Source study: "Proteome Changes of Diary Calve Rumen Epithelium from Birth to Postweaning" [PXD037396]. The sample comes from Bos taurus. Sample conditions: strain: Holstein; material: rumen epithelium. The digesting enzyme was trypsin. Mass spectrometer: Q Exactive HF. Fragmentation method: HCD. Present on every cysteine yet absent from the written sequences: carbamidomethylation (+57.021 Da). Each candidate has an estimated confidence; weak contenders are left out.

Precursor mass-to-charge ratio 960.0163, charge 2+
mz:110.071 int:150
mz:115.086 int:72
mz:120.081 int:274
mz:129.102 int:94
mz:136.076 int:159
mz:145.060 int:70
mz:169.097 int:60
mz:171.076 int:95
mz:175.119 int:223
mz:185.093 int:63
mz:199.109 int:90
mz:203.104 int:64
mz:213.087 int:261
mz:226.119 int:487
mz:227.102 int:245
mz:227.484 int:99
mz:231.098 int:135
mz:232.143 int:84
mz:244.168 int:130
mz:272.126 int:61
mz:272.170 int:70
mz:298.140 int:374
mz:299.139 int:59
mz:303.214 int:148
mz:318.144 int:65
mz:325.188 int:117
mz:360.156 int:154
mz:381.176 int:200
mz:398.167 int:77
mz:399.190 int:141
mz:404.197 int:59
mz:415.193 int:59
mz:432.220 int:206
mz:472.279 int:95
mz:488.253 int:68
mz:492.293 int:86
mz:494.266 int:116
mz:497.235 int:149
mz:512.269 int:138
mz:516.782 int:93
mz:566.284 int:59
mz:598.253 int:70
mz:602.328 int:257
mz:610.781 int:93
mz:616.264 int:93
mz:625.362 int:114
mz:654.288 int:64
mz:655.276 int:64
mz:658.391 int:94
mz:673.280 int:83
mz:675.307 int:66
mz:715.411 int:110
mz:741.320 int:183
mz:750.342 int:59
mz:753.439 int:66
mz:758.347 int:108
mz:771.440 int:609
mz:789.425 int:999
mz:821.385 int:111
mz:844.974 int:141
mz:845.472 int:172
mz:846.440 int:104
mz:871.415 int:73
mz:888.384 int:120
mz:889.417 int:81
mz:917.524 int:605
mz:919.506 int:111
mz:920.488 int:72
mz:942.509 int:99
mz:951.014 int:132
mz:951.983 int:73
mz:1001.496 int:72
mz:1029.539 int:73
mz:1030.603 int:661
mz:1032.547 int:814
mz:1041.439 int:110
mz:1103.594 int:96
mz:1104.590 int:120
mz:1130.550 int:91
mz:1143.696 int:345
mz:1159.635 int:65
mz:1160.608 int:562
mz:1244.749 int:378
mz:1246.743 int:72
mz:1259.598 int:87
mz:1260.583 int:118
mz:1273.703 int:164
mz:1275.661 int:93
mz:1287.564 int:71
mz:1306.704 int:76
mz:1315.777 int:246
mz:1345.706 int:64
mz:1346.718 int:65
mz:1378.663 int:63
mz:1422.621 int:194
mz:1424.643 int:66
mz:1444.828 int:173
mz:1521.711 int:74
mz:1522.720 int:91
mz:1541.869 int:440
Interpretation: ETFPEATIIKPAEIFGR
Estimated probability: 99%
Explained intensity: 47%; Cleavages seen: 12 of 16; Source protein: NADH dehydrogenase [ubiquinone] 1 alpha subcomplex subunit 9, mitochondrial (NDUFA9, P34943); Location: 193-209; Order taken from the database: E1-T2, P11-E13, I14-F15
Ions assigned: 175.119 (y1); 232.143 (y2); 492.293 (y4); 789.425 (y7); 917.524 (y8); 1030.603 (y9); 1143.696 (y10); 1244.749 (y11); 1315.777 (y12); 658.391 (y12^2); 1444.828 (y13); 1541.869 (y14); 771.440 (y14^2); 844.974 (y15^2); 231.098 (b2); 675.307 (b6); 213.087 (b2-18); 360.156 (b3-18); 758.347 (b7-18); 871.415 (b8-18); 203.104 (a2); 951.014 (precursor-18^2); 169.097 (internal PA); 199.109 (internal PE-28); 227.102 (internal PE); 298.140 (internal PEA); 399.190 (internal PEAT); 512.269 (internal PEATI); 120.081 (imm F); 845.472 (y15^2 iso1)
Likely also present: GDPQVYEELFSYSCPK (2+, m/z 959.93): 244.168 (y2); 398.167 (b4); 404.197 (y3); 497.235 (b5); 741.320 (y6); 1422.621 (y11)